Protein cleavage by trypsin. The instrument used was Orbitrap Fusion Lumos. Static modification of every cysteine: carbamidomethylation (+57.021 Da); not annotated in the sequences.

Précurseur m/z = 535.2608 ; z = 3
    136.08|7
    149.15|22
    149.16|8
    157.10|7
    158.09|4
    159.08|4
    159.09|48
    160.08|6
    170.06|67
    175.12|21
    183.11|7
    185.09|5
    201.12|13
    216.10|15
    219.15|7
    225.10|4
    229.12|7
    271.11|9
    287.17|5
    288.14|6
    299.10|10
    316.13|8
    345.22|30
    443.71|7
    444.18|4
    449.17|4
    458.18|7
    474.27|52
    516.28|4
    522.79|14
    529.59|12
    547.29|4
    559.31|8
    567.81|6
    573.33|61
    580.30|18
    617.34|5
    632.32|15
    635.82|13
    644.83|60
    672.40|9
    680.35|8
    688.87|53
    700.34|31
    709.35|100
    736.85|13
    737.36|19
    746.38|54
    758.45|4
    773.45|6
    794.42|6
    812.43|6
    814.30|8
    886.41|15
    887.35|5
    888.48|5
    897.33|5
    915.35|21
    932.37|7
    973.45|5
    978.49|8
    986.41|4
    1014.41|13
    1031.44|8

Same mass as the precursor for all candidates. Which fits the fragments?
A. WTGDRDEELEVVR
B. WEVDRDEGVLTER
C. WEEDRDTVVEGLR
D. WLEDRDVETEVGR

Choice C, WEEDRDTVVEGLR. Compare the matched b and y ions: 3 for A, 4 for B, 15 for C and 3 for D.

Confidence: firm
What each peak is: {"y1-NH3": 158.09, "Imm-W": 159.09, "y1": 175.12, "internal TV-H2O": 183.11, "internal TV": 201.12, "internal VE": 229.12, "y5++": 287.17, "a2": 288.14, "b2": 316.13, "y3": 345.22, "b7-NH3++": 458.18, "y4": 474.27, "y9++": 522.79, "precursor-NH3+++": 529.59, "y5": 573.33, "y10++": 580.30, "y11-H2O++": 635.82, "y11++": 644.83, "y6": 672.40, "y12-H2O++": 700.34, "y12++": 709.35, "y7": 773.45, "b6-NH3": 814.30, "y8": 888.48, "b7-NH3": 915.35, "b7": 932.37, "b8-NH3": 1014.41, "b8": 1031.44}